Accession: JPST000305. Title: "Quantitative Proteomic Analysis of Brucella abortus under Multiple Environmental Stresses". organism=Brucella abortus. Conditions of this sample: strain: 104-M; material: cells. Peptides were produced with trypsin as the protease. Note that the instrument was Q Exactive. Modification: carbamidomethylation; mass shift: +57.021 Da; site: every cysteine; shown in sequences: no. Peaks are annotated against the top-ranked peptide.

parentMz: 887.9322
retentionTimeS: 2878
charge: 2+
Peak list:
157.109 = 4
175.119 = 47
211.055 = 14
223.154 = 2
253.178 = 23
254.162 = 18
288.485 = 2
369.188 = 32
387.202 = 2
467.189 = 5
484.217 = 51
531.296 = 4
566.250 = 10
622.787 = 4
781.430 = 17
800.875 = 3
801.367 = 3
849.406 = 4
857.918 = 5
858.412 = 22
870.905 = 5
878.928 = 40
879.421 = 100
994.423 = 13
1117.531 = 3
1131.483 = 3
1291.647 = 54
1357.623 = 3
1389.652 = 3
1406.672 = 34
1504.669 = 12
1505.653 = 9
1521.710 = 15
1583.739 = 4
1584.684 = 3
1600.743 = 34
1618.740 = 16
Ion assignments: 175.119 is y(1), 531.296 is y(4), 781.430 is y(6), 1291.647 is y(10), 1406.672 is y(11), 1521.710 is y(12), 1618.740 is y(13), 254.162 is b(2), 369.188 is b(3), 484.217 is b(4), 994.423 is b(8), 1131.483 is b(9), 566.250 is b(9)²⁺, 622.787 is b(10)²⁺, 1600.743 is b(13), 800.875 is b(13)²⁺, 157.109 is y(1)-H2O, 1389.652 is y(11)-NH3, 1504.669 is y(12)-NH3, 801.367 is y(13)-NH3²⁺, 467.189 is b(4)-NH3, 1583.739 is b(13)-NH3, 878.928 is precursor-H2O²⁺, 879.421 is precursor-NH3²⁺
Candidate sequences:
1. RPDDFYAEHLLQDR 0.99
Chemical formula: C78H115N23O25
Error: +3.6 ppm
Bonds covered: 8 of 13
Protein: Acetyltransferase, GNAT family (BruAb1_1881, Q57AZ1)
Location: 38-51
Organism: Brucella abortus
Precursor neutral mass: 1773.850 Da